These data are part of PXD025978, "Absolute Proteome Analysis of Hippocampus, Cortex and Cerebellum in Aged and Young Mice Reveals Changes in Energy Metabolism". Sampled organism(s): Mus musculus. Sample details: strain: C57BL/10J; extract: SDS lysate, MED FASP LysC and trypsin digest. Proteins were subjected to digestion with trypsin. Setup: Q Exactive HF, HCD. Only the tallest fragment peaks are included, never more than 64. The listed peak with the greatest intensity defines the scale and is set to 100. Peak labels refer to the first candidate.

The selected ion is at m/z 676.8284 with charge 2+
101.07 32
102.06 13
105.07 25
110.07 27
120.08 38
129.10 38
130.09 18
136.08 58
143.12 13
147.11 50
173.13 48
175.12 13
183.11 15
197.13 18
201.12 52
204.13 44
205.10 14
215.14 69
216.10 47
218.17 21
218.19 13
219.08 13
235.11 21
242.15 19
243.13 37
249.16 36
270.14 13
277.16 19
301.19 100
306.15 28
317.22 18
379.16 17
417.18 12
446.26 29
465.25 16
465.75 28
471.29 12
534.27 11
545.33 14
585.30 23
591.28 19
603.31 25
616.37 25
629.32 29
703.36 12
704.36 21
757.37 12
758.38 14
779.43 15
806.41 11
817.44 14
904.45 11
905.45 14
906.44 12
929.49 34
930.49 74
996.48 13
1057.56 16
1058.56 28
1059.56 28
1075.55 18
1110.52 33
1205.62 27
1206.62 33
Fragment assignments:
- 102.06: imm E
- 129.10: y1-H2O
- 130.09: y1-NH3
- 136.08: imm Y
- 147.11: y1
- 204.13: y2
- 215.14: a2
- 243.13: b2
- 317.22: y3
- 446.26: y4
- 545.33: y5
- 616.37: y6
- 779.43: y7
- 996.48: y9
- 1110.52: y10
Putative peptide: IENCNYAVELGK, about even, 50%; LENCNYAVELGK, about even, 50%
Mass alone cannot separate the I and L versions.
Observed mass: 1351.642 Da